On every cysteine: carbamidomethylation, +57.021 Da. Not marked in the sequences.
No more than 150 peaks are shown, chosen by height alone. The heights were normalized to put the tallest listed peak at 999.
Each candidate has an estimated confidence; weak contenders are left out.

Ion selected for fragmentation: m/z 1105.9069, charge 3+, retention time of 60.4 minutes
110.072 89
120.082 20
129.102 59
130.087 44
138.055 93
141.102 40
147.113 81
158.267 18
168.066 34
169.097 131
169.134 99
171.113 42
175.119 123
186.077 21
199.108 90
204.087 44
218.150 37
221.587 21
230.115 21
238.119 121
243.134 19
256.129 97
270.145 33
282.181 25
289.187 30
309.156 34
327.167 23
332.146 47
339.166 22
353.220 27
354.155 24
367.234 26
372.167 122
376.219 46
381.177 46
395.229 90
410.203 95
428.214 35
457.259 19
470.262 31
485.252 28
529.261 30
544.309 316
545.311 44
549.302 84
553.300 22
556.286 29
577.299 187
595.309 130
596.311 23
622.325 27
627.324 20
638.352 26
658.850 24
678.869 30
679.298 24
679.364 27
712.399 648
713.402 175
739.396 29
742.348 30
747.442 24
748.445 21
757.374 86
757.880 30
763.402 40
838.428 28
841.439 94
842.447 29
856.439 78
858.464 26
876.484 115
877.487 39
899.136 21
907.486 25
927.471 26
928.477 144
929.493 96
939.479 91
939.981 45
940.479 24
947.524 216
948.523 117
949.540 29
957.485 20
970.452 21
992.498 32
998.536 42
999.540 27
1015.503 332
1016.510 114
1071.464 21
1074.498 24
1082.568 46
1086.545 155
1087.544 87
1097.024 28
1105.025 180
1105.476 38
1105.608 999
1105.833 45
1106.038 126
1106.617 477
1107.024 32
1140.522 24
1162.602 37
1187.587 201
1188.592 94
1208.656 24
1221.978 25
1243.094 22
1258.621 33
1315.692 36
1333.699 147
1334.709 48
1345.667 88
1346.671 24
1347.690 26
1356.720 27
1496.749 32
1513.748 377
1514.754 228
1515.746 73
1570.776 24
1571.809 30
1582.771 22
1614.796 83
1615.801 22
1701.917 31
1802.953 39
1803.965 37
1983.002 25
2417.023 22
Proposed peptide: Q(deam)APTPVPALAPTSTPASITPASATASSEPAPASAAK [99%]
Modifications: deamidation on Q1; Calculated monoisotopic mass: 3314.6882 Da; From protein: UV excision repair protein RAD23 homolog B (RAD23B, P54727); Organism: Homo sapiens; Stretches of unproven order: Q1-V6, P7-A8, P11-T14, P15-I18, P20-A21, P29-A30, P31-A32
Peak assignments:
| m/z | ion |
|---|---|
| 129.102 | y1-H2O |
| 130.087 | y1-NH3 |
| 141.102 | AP-CO internal |
| 147.113 | y1 |
| 169.097 | AP internal |
| 171.113 | PT-CO internal |
| 199.108 | PT internal |
| 218.150 | y2 |
| 230.115 | ASA internal |
| 238.119 | PAS-H2O internal |
| 256.129 | PAS internal |
| 270.145 | a3 |
| 282.181 | PAL internal |
| 289.187 | y3 |
| 327.167 | PASA internal |
| 353.220 | PALA internal |
| 376.219 | y4 |
| 381.177 | b4-H2O |
| 395.229 | PTPV internal |
| 428.214 | PASAT internal |
| 470.262 | PASIT internal |
| 544.309 | y6 |
| 545.311 | y6 isotope |
| 577.299 | b6-H2O |
| 595.309 | b6 |
| 596.311 | b6 isotope |
| 712.399 | y8 |
| 713.402 | y8 isotope |
| 757.374 | y17^2+ |
| 757.880 | y17^2+ isotope |
| 763.402 | b8 |
| 841.439 | y9 |
| 842.447 | y9 isotope |
| 858.464 | b9-H2O |
| 876.484 | b9 |
| 877.487 | b9 isotope |
| 928.477 | y10 |
| 947.524 | b10 |
| 948.523 | b10 isotope |
| 1015.503 | y11 |
| 1016.510 | y11 isotope |
| 1086.545 | y12 |
| 1087.544 | y12 isotope |
| 1187.587 | y13 |
| 1188.592 | y13 isotope |
| 1258.621 | y14 |
| 1315.692 | b14-H2O |
| 1333.699 | b14 |
| 1334.709 | b14 isotope |
| 1345.667 | y15 |
| 1346.671 | y15 isotope |
| 1513.748 | y17 |
| 1514.754 | y17 isotope |
| 1515.746 | y17 2nd isotope |
| 1571.809 | b17-NH3 |
| 1614.796 | y18 |
| 1615.801 | y18 isotope |
| 1701.917 | b18 |
| 1802.953 | b19 |
| 1803.965 | b19 isotope |
| 1983.002 | y22 |

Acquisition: The sample material stems from Homo sapiens. Sample conditions: material: kidney tissue; method: LC-MS/MS, Q Exactive HF. The fragmentation method was HCD.